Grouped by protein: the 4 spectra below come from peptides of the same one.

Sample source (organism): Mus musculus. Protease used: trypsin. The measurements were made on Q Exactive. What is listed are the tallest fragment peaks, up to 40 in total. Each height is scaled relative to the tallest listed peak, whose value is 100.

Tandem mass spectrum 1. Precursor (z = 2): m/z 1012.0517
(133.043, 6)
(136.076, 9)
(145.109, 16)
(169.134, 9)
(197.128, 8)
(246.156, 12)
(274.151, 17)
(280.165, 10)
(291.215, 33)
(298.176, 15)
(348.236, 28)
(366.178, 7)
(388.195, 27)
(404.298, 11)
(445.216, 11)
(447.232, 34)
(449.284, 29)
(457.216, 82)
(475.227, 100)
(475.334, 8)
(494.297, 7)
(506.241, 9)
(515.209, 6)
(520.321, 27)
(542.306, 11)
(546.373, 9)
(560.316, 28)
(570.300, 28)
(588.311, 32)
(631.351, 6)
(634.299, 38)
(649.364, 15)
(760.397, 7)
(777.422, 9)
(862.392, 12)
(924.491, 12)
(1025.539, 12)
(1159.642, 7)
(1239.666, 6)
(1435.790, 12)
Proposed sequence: [iTRAQ4plex]-EGGSIPVTLTFQEATGK[iTRAQ4plex], 0.99
Labelled peaks: 145.109 is cleaved tag; 169.134 is int. PV-CO; 197.128 is int. PV; 246.156 is a(1); 274.151 is b(1); 280.165 is int. SIP-H2O; 291.215 is y(1); 298.176 is int. SIP; 348.236 is y(2); 388.195 is b(3); 447.232 is a(4); 449.284 is y(3); 457.216 is b(4)-H2O; 475.227 is b(4); 520.321 is y(4); 560.316 is a(5); 570.300 is b(5)-H2O; 588.311 is b(5); 631.351 is y(5)-H2O; 649.364 is y(5); 760.397 is y(6)-NH3; 777.422 is y(6); 924.491 is y(7); 1025.539 is y(8); 1239.666 is y(10); 1435.790 is y(12)

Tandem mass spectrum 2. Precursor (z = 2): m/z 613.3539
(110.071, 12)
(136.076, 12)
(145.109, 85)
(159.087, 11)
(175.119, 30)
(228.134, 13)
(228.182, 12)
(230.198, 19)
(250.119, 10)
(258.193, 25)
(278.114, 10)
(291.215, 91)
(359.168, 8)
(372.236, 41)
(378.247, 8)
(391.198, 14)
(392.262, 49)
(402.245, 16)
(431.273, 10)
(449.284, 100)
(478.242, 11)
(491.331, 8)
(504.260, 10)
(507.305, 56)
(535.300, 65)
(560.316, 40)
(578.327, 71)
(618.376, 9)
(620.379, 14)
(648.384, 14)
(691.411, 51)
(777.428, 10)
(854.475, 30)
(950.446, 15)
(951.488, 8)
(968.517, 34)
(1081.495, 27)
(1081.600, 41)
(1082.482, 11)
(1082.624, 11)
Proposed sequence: [iTRAQ4plex]-LNYIEGTK[iTRAQ4plex], 0.99
Labelled peaks: 136.076 is imm. Y; 145.109 is cleaved tag; 230.198 is a(1); 250.119 is int. NY-CO; 258.193 is b(1); 278.114 is int. NY; 291.215 is y(1); 372.236 is b(2); 391.198 is int. NYI; 392.262 is y(2); 431.273 is y(3)-H2O; 449.284 is y(3); 507.305 is a(3); 535.300 is b(3); 560.316 is y(4)-H2O; 578.327 is y(4); 648.384 is b(4); 691.411 is y(5); 777.428 is b(5); 854.475 is y(6); 951.488 is y(7)-NH3; 968.517 is y(7)

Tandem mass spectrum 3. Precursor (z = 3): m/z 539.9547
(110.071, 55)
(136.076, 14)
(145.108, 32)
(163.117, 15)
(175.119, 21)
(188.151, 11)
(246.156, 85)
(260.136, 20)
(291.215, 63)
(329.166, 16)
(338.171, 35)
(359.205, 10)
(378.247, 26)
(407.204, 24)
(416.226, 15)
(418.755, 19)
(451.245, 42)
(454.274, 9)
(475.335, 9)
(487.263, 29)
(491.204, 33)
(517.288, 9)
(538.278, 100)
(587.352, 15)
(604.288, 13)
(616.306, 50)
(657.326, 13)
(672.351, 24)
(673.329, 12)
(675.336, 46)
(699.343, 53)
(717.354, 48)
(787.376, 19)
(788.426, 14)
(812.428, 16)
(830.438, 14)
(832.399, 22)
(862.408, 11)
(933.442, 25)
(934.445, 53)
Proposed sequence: [iTRAQ4plex]-DVGAETLLHSC[Carbamidomethyl]K[iTRAQ4plex], 0.99
Labelled peaks: 110.071 is imm. H; 145.108 is cleaved tag; 260.136 is b(1); 291.215 is y(1); 329.166 is y(4)-H2O^2+; 338.171 is y(4)^2+; 359.205 is b(2); 416.226 is b(3); 451.245 is y(2); 487.263 is b(4); 538.278 is y(3); 616.306 is b(5); 657.326 is y(4)-H2O; 675.336 is y(4); 699.343 is b(6)-H2O; 717.354 is b(6); 788.426 is y(5); 812.428 is b(7)-H2O; 830.438 is b(7)

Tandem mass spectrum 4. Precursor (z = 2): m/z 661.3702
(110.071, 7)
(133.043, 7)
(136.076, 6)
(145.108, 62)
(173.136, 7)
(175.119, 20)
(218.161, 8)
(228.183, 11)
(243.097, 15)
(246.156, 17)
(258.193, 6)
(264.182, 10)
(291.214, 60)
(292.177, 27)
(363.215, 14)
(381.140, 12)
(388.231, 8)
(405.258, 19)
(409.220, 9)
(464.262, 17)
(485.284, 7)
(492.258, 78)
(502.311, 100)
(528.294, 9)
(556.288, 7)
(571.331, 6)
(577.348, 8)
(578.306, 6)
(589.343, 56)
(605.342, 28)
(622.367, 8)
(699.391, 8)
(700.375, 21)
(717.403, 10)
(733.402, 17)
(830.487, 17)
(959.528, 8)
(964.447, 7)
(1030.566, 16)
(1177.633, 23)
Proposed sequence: [iTRAQ4plex]-FAELQSPNK[iTRAQ4plex], 0.99
Labelled peaks: 145.108 is cleaved tag; 264.182 is a(1); 291.214 is y(1); 292.177 is b(1); 363.215 is b(2); 388.231 is y(2)-NH3; 405.258 is y(2); 464.262 is a(3); 485.284 is y(3)-NH3; 492.258 is b(3); 502.311 is y(3); 571.331 is y(4)-H2O; 577.348 is a(4); 589.343 is y(4); 605.342 is b(4); 699.391 is y(5)-H2O; 700.375 is y(5)-NH3; 717.403 is y(5); 733.402 is b(5); 830.487 is y(6); 959.528 is y(7); 1030.566 is y(8)

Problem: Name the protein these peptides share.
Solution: Cytosolic non-specific dipeptidase (Cndp2, Q9D1A2).

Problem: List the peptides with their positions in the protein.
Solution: DVGAETLLHSCK (290-301), FAELQSPNK (365-373), EGGSIPVTLTFQEATGK (414-430), LNYIEGTK (454-461).

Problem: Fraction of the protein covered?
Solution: 46 out of 475 residues (10%).